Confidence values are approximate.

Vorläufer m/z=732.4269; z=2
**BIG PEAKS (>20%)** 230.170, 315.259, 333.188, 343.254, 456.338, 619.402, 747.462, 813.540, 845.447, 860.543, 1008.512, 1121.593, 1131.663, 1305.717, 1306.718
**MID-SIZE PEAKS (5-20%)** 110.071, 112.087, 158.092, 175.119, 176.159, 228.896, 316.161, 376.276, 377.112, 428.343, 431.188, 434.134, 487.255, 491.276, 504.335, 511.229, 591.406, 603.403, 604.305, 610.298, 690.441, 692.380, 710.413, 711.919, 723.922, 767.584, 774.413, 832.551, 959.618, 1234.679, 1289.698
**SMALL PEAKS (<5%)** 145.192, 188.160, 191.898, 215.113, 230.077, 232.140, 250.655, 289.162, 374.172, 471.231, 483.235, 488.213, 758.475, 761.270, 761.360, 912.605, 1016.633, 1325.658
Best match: (+229.16)-LLYAGIVGDTGR [0.99]
Modified residues: a TMT 6/10/11-plex tag on the N-terminus
Elemental formula: C63[13C]4H111N16[15N]O19
Monoisotopic mass: 1462.8347 Da
Precursor mass error: +3.1 ppm
Explained intensity: 63%
Residues the ladder does not order: none
Annotation: y1 175.119, y2 232.140, y3 333.188, y6 604.305, y8 774.413, y9 845.447, y10 1008.512, y11 1121.593, b1 343.254, b2 456.338, b3 619.402, b4 690.441, b5 747.462, b6 860.543, b7 959.618, b8 1016.633, b9 1131.663, y1-NH3 158.092, y2-NH3 215.113, y3-NH3 316.161, y4-NH3 431.188, y5-NH3 488.213, a1 315.259, a2 428.343, a3 591.406, a6 832.551, imm R-NH3 112.087, intact tag 230.170

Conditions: The sample originates from Lacticaseibacillus rhamnosus. Digest: trypsin. Note that fragmentation was by HCD.